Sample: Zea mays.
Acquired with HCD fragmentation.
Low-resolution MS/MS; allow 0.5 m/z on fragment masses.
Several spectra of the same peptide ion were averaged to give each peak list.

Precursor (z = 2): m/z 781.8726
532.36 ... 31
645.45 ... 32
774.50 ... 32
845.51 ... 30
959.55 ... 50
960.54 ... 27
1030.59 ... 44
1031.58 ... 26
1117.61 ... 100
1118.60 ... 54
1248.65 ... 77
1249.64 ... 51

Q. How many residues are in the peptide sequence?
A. Its length is 15 residues.

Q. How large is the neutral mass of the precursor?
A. 1561.731 Da, from (m/z − 1.00728) × 2.

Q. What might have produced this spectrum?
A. SGAVMSANAELWNGR, very high, 99%

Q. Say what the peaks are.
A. y4 = 532.36, y5 = 645.45, y6 = 774.50, y7 = 845.51, y8 = 959.55, y9 = 1030.59, y10 = 1117.61, y11 = 1248.65, b11 = 1031.58, y8 13C = 960.54, y10 13C = 1118.60, y11 13C = 1249.64

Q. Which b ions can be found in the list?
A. b11.